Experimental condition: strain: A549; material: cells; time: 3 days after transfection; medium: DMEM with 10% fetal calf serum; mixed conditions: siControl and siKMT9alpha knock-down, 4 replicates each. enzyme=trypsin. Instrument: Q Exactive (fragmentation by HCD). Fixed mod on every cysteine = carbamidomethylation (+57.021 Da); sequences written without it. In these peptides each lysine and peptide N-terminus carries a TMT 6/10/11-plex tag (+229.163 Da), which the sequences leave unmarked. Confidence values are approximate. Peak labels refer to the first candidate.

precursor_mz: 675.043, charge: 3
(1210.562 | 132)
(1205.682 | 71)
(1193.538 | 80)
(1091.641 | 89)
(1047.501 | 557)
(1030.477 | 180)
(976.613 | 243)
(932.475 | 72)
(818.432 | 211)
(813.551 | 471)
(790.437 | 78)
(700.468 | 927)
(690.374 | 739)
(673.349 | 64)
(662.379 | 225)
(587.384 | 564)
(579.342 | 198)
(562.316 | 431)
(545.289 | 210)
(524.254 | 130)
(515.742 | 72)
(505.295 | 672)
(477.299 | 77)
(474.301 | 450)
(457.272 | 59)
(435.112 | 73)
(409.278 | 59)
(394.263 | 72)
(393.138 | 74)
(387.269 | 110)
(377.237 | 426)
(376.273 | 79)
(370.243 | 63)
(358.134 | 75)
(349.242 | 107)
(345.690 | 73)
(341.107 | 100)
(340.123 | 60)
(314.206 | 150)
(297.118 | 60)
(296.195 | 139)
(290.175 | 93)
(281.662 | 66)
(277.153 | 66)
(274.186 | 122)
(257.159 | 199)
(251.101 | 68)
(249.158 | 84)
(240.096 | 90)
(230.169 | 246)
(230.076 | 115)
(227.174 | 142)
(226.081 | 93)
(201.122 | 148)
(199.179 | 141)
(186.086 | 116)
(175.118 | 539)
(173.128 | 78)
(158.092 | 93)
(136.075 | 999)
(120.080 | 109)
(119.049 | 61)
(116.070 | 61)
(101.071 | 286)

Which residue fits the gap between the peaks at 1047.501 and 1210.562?
The residue matching the gap of 163.061 is tyrosine (Y), residue mass 163.063.

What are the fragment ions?
ion	m/z
imm(Y)	136.075
y6	700.468
b4	690.374
b2	505.295
y5	587.384
b7	1047.501
y1	175.118
y7	813.551
y4	474.301
b3	562.316
b1	377.237
imm(Q)	101.071
tag ion	230.169
y8	976.613
a4	662.379
b5	818.432
b3-17	545.289
y2-17	257.159
b7-17	1030.477
internal LLS	314.206
internal LS	201.122
internal IL	227.174
internal IL-28	199.179
internal LLS-18	296.195
b8	1210.562
y2	274.186
internal QG	186.086
internal ND	230.076
y3	387.269
imm(F)	120.080
a1	349.242
y1-17	158.092
y9	1091.641
internal YI-28	249.158
b8-17	1193.538
a5	790.437
internal LS-28	173.128
a2	477.299
internal QND	358.134
internal NDY	393.138
b6	932.475
y10	1205.682
internal YI	277.153
b4-17	673.349
y3-17	370.243
y4-17	457.272

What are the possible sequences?
FQGQQNDYILLSLVR
Confidence: 99%

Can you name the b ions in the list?
b1, b2, b3, b4, b5, b6, b7 and b8.

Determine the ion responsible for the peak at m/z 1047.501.
The peak at m/z 1047.501 comes from b7, that is, the first 7 residues (FQGQQND), charge 1+.